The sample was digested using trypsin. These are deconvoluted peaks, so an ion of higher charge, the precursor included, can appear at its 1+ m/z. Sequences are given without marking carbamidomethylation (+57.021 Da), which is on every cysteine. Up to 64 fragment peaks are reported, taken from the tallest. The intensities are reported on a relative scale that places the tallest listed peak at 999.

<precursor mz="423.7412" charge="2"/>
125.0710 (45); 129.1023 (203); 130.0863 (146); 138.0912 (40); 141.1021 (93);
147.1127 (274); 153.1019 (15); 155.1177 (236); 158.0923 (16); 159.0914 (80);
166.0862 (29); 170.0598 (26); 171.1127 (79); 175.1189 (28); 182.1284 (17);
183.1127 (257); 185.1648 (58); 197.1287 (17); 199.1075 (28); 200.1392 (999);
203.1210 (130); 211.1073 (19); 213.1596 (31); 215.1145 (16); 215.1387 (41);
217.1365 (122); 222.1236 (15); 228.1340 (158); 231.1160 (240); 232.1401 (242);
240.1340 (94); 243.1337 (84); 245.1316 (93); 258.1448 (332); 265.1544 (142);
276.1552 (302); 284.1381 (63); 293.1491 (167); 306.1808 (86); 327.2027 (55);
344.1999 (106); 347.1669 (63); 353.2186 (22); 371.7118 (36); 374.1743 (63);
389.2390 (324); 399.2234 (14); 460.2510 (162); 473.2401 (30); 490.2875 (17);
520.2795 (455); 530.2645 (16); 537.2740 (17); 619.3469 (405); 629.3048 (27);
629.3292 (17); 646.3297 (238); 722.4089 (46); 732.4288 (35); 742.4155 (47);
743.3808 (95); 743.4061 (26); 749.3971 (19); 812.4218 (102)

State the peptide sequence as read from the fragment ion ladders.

For the precursor at m/z 423.7412 in charge state 2+, the neutral mass is 845.468 Da.

y series from the C-terminal end, starting value H2O + H+ (19.018):
y1 147.1127: +128.0949 = K
y2 276.1552: +129.0425 = E
y3 389.2390: +113.0838 = L/I
y4 520.2795: +131.0405 = M
y5 619.3469: +99.0674 = V
y6 732.4288: +113.0819 = L/I
What remains between the final y ion and the whole peptide (MH+)? 114.05 = N

For the b series, read from the N-terminus and start from a proton (1.007):
b2 228.1340: +227.1267 = a gap consistent with A + R, or L/I + N, or Q + V
b3 327.2027: +99.0687 = V

Matched to NLVMLEK, 845.468 Da calc. Telling L from I takes more than these masses.

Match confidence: high, 99%
Explained peaks:
a2 200.1392
y4 520.2795
y5 619.3469
y2-H2O 258.1448
y3 389.2390
y2 276.1552
y1 147.1127
int. VM 231.1160
y1-H2O 129.1023
b2 228.1340
y1-NH3 130.0863
int. VM-CO 203.1210
int. ML-CO 217.1365
int. LVM 344.1999
int. ML 245.1316
int. LE 243.1337
int. MLE 374.1743
int. LV-CO 185.1648
b3 327.2027
int. LE-CO 215.1387
y6 732.4288
int. LV 213.1596
int. VMLE 473.2401
b2-NH3 211.1073